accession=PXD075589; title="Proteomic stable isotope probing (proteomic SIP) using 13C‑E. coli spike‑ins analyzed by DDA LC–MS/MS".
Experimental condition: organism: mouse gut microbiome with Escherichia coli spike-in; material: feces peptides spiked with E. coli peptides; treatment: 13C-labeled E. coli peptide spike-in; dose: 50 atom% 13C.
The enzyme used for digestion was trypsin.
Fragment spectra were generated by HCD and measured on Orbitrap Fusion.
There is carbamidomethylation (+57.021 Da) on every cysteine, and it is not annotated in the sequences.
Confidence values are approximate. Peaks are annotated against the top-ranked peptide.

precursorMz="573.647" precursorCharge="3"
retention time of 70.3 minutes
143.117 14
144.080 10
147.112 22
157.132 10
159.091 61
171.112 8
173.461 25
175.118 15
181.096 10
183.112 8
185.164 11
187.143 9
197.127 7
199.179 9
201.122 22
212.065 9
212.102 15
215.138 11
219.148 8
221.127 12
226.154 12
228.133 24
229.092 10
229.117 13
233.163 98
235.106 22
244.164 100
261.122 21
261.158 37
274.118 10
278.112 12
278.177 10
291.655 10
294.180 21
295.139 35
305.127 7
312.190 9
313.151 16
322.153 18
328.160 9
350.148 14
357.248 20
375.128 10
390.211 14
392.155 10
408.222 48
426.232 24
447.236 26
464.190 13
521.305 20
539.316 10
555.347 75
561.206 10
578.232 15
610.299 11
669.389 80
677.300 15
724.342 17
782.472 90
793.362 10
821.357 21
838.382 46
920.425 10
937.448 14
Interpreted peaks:
ion	m/z
y1	147.112
y2	244.164
y3	357.248
y5	555.347
y5^2	278.177
y6	669.389
y7	782.472
b2	261.158
b3	447.236
b4	610.299
b5	724.342
b6	838.382
b7	937.448
y2-H2O	226.154
b6-NH3	821.357
b7-NH3	920.425
a2	233.163
int TL-CO	187.143
int TL-H2O	197.127
int NP	212.102
int TL	215.138
int IN	228.133
int NN	229.092
int YN	278.112
int PTL-H2O	294.180
int NPT-H2O	295.139
int PTL	312.190
int NPT	313.151
int WY-CO	322.153
int NNV	328.160
int WY	350.148
int YNN	392.155
int INPT	426.232
int WYN	464.190
int WYNN	578.232
Imm-W	159.091
Candidate: FIWYNNVINPTLPK
Confidence in the match: firm, 99%
Calculated mass: 1717.9192 Da
Cleavages seen: 11 of 13
Measured neutral mass: 1717.919 Da
Residues the ladder does not order: F1-I2, P10-T11